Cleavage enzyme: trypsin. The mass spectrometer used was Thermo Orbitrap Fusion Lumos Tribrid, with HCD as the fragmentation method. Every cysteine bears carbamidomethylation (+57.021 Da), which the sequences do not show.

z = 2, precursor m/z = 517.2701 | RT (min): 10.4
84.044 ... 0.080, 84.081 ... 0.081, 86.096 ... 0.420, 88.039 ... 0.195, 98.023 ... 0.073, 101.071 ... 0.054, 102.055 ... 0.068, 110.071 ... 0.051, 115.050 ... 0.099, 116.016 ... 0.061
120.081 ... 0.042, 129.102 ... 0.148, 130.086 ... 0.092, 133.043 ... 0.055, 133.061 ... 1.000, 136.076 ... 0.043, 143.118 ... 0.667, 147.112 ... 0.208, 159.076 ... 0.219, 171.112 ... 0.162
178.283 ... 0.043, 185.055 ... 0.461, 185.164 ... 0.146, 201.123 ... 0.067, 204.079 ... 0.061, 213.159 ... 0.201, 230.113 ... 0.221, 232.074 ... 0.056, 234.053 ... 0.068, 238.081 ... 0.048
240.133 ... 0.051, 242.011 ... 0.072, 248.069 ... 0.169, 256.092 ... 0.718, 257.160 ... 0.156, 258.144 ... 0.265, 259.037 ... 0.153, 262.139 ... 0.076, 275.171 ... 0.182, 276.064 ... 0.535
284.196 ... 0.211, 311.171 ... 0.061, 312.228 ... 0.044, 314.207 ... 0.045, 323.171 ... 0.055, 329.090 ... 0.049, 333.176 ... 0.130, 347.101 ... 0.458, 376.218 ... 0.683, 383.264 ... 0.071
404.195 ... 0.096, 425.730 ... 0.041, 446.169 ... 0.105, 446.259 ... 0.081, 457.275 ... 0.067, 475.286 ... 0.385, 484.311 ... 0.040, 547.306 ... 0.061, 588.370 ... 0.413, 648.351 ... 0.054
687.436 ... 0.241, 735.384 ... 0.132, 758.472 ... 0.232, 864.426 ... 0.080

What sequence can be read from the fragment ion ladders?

The precursor sits at m/z 517.2701 with charge 2+, so the neutral mass is 1032.526 Da.

y series, C-terminal end first, starting from the mass of water plus a proton (19.018):
y1 147.112: +128.094 = K
y2 275.171: +128.059 = Q
y3 376.218: +101.047 = T
y4 475.286: +99.068 = V
y5 588.370: +113.084 = L/I
y6 687.436: +99.066 = V
y7 758.472: +71.036 = A
From the final y ion to the full peptide (MH+): 275.06 = perhaps C(+57.02) + D (order unknown)

We read the b series from the N-terminus, starting from a proton (1.007):
b2 276.064: +275.057 = perhaps C(+57.02) + D (order unknown)
b3 347.101: +71.037 = A
b4 446.169: +99.068 = V

These steps get as far as [275.057]AVLVTQK, leaving the gaps open. Any L could be I.

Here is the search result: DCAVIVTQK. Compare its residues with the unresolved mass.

275.057 Da is DC(cam), whose residues add up to 275.058.
Peptide mass: 1032.527 Da (calculated).

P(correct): 0.99
Peak annotations: 84.044 Q-17 immonium, 84.081 K-17 immonium, 86.096 L/I immonium, 88.039 a1, 101.071 Q immonium, 129.102 y1-18, 130.086 y1-17, 133.043 C(cam) immonium, 143.118 int(AV-28), 147.112 y1, 171.112 int(AV), 185.164 int(VI-28), 201.123 int(VT), 204.079 int(CA-28), 213.159 int(VI), 230.113 int(TQ), 232.074 int(CA), 248.069 a2, 257.160 y2-18, 258.144 y2-17, 275.171 y2, 276.064 b2, 284.196 int(AVI), 312.228 int(VIV), 314.207 int(IVT), 329.090 b3-18, 347.101 b3, 376.218 y3, 383.264 int(AVIV), 446.169 b4, 457.275 y4-18, 475.286 y4, 588.370 y5, 687.436 y6, 758.472 y7